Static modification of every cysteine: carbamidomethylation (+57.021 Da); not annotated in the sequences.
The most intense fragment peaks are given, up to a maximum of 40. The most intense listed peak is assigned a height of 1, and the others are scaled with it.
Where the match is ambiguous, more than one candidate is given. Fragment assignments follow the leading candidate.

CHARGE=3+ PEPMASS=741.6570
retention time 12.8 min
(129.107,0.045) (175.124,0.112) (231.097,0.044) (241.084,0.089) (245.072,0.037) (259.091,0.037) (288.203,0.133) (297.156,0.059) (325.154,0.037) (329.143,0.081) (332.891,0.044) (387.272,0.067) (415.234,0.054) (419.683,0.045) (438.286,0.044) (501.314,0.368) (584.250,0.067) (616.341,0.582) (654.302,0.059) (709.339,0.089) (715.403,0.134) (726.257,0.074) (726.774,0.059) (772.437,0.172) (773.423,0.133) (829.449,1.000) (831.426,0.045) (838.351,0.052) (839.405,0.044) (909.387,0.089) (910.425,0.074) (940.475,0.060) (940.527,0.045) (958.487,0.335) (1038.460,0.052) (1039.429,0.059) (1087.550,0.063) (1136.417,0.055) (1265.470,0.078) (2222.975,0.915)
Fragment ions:
m/z 288.20: y2 +LR
m/z 387.27: y3 +V
m/z 501.31: y4 +N
m/z 616.34: y5 +D
m/z 715.40: y6 +V
m/z 772.44: y7 +G
m/z 829.45: y8 +G
m/z 415.23: y8²⁺
m/z 958.49: y9 +E
m/z 1087.55: y10 +E
m/z 438.29: b4
m/z 1136.42: b10
m/z 1265.47: b11 +E
m/z 726.26: b13²⁺ +EG
m/z 940.48: y9-H2O
m/z 297.16: b6-NH3²⁺
m/z 1038.46: b10-H3PO4
m/z 584.25: b11-H3PO4²⁺
m/z 231.10: internal EE-CO
m/z 241.08: internal EE-H2O
m/z 259.09: internal EE
m/z 329.14: internal VDN
Assignment: APLRDGDS[Phospho]DEEEGGVDNVLR (prob. 0.99)
PTMs: phosphorylation on S8; Elemental formula: C86H140N27O40P; Precursor mass error: +0.1 ppm; Share of listed intensity explained: 65%; Bonds covered: 10 of 19; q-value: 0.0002; Neutral mass: 2221.949 Da

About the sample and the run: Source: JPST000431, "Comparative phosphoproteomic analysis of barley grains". Conditions of this sample: organism: Hordeum vulgare; material: seed embryo; extract: phosphopeptide enrichment (HAMMOC). enzyme=trypsin. Acquired on TripleTOF 5600.